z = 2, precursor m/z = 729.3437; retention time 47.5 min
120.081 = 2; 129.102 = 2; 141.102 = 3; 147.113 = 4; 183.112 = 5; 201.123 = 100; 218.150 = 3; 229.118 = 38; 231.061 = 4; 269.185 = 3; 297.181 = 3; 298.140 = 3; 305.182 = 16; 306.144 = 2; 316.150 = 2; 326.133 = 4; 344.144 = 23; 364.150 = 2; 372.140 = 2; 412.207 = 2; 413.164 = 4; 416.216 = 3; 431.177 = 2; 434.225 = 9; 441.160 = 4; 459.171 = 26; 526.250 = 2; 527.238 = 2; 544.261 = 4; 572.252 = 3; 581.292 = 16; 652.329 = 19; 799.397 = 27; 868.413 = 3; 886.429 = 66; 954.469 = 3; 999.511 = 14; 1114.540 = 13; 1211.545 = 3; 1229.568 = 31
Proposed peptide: DLDDLSFAFESAK - 99%
Chemical formula: C65H96N14O24 | Calculated mass: 1456.6722 Da | Error: +0.5 ppm | Intensity explained: 93% | Protein: Neuropeptide (NEZAVI_LOCUS15864, A0A9P0HV58) | Taxon: Nezara viridula | Neutral mass: 1456.673 Da
Ion assignments:
201.123,a2
886.429,y8
229.118,b2
1229.568,y11
799.397,y7
459.171,b4
344.144,b3
652.329,y6
581.292,y5
305.182,y3
999.511,y9
1114.540,y10
434.225,y4
544.261,a5
231.061,internal-DD
147.113,y1
441.160,b4-18
326.133,b3-18
218.150,y2
572.252,b5
868.413,y8-18
1211.545,y11-18
416.216,y4-18
306.144,internal-SFA
316.150,a3
120.081,F immonium
431.177,a4
129.102,y1-18
364.150,internal-FES

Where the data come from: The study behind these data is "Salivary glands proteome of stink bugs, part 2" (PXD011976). Sample origin: Nezara viridula. Experimental condition: material: salivary glands; sex and stage: mature female; extract: soluble protein extract, trypsin digest. The enzyme used for digestion was trypsin. The data come from Q Exactive Plus.